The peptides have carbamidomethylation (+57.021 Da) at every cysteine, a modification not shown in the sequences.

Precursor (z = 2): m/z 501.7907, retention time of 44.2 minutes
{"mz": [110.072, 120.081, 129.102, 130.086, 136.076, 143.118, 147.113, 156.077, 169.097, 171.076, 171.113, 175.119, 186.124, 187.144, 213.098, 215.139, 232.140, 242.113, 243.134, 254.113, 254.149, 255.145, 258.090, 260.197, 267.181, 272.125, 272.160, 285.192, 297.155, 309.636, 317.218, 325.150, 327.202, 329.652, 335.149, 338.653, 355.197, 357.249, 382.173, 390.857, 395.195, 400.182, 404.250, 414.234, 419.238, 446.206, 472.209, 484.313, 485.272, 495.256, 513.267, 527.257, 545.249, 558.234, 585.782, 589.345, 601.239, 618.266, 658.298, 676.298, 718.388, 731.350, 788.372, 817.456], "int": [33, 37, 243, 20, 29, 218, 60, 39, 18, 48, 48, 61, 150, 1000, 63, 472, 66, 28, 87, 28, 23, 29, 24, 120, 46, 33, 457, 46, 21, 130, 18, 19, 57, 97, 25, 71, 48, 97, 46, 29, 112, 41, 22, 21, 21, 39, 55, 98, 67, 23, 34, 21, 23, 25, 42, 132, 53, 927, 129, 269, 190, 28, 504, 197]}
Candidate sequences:
  GKVEGLFPR, probability 90%
Elemental formula: C46H75N13O12
Theoretical neutral mass: 1001.5658 Da
Cleavages seen: 5 of 8
From protein: Uncharacterized protein (A0A0F7SGD1)
Species: Phaffia rhodozyma
What each peak is: imm F (120.08) | b2-NH3 (169.10) | y1 (175.12) | b2 (186.12) | y2-NH3 (255.15) | b3-H2O (267.18) | b3 (285.19) | b4 (414.23) | y3 (419.24) | y5 (589.35) | y6 (718.39) | y7 (817.46)

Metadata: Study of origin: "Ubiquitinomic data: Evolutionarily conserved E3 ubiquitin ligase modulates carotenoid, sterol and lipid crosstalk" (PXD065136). Derived from Phaffia rhodozyma. Sample details: strain: CBS 6938; genotype: wild type; material: cells; time: 12 h culture; extract: K-ε-GG ubiquitin remnant peptide enrichment. The peptides result from digestion with trypsin. Run on Q Exactive HF-X, fragmented with HCD.